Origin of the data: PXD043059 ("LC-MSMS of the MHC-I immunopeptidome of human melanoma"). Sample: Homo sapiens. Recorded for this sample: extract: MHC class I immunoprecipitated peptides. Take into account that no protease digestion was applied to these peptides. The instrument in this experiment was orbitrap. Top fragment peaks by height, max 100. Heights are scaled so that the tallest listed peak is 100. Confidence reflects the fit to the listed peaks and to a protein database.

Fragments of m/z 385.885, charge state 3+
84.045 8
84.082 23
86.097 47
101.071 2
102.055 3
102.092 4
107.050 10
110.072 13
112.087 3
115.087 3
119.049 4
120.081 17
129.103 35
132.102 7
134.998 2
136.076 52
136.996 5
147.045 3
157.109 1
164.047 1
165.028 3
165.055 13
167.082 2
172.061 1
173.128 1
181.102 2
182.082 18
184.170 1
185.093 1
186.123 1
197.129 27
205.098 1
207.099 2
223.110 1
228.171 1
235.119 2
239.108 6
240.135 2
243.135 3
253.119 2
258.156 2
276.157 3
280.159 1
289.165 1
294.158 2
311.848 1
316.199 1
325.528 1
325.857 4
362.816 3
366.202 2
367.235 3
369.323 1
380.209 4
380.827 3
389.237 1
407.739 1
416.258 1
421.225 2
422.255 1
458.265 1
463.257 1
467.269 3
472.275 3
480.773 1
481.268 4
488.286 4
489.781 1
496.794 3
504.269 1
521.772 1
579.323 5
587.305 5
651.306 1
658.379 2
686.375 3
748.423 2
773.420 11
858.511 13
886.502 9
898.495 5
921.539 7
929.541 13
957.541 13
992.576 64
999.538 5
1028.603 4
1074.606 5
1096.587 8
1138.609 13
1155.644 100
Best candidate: RTYRGRLAY
ID confidence: 0.99
Other contenders: none found
Mods: none
Elemental formula: C51H82N18O13
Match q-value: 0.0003
From protein: Sphingosine kinase 1 (SPHK1, Q9NYA1)
Organism: Homo sapiens
Neutral mass: 1154.633 Da
Peak annotations: 86.097 -> L/I immonium, 112.087 -> R-17 immonium, 136.076 -> Y immonium, 182.082 -> y(1), 253.119 -> y(2), 258.156 -> b(2), 280.159 -> b(4)-18(2+), 289.165 -> b(4)(2+), 366.202 -> y(3), 380.209 -> precursor-17(3+), 421.225 -> b(3), 579.323 -> y(5), 773.420 -> b(6)-17, 886.502 -> b(7)-17, 898.495 -> y(7), 957.541 -> b(8)-17, 999.538 -> y(8), 1155.644 -> precursor